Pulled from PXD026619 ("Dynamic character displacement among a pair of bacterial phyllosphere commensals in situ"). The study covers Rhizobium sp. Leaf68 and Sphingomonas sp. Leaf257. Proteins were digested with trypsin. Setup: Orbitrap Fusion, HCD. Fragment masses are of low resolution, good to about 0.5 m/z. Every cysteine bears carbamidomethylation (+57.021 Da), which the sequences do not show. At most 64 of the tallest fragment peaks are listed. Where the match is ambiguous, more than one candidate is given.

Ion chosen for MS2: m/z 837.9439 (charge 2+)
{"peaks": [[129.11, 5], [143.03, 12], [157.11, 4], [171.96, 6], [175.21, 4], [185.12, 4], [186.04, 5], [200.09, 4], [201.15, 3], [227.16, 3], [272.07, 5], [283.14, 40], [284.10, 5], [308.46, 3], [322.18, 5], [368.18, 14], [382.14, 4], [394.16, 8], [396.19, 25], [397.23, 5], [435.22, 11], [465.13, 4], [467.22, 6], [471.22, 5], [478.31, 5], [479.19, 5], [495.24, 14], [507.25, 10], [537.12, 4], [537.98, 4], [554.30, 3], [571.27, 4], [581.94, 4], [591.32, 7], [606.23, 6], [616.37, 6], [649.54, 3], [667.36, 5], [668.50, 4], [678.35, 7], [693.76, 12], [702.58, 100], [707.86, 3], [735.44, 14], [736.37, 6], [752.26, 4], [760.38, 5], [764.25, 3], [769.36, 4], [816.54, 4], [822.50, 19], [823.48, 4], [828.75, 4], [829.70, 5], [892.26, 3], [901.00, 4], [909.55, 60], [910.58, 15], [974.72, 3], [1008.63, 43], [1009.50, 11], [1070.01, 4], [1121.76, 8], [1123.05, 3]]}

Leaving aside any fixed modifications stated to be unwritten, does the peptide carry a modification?
None.

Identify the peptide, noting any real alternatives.
1) AAEPGQIVSSGSGVLFR (high, 99%)

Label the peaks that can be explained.
702.58 is y14^2+, 909.55 is y9, 1008.63 is y10, 822.50 is y8, 910.58 is y9 13C, 735.44 is y7, 143.03 is b2, 1009.50 is y10 13C, 435.22 is y3, 1121.76 is y11, 591.32 is y5, 678.35 is y6, 736.37 is y7 13C, 272.07 is b3, 667.36 is b7, 322.18 is y2, 537.12 is b6-17, 823.48 is y8 13C, 175.21 is y1, 157.11 is y1-18, 554.30 is b6